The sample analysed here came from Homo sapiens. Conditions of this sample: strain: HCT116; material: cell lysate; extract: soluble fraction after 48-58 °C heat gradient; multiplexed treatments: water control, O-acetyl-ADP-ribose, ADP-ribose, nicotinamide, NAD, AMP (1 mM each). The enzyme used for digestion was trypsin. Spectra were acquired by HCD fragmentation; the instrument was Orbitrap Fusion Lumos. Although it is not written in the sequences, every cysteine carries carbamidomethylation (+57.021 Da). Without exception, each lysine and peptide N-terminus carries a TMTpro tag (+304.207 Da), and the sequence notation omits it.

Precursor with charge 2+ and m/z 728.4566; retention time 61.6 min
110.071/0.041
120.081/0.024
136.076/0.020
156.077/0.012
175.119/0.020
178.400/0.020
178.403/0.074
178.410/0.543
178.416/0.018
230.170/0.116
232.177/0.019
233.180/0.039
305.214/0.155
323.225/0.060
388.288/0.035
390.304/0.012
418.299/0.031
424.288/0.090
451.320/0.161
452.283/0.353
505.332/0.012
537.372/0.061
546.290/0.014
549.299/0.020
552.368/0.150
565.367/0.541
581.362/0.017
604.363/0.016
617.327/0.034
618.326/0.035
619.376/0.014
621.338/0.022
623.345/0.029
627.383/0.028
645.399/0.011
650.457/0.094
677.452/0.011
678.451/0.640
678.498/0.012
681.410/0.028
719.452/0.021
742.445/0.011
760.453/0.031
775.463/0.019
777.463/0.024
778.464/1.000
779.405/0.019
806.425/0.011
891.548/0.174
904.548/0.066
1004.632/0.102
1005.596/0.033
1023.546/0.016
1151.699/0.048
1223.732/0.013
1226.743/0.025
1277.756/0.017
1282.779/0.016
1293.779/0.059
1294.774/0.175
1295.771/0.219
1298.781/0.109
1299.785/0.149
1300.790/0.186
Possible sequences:
* FLLPETK - very high
Monoisotopic mass: 1454.8994 Da
Intensity explained: 60%
Bond coverage: 6 of 6
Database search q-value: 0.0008
Observed mass: 1454.899 Da
Stretches of unproven order: none
Marked peaks: 120.081 -> F immonium, 305.214 -> cleaved tag, 424.288 -> a1, 451.320 -> y1, 452.283 -> b1, 537.372 -> a2, 552.368 -> y2, 565.367 -> b2, 650.457 -> a3, 678.451 -> b3, 681.410 -> y3, 719.452 -> precursor-H2O 2+, 760.453 -> y4-H2O, 778.464 -> y4, 891.548 -> y5, 904.548 -> b5, 1004.632 -> y6, 1005.596 -> b6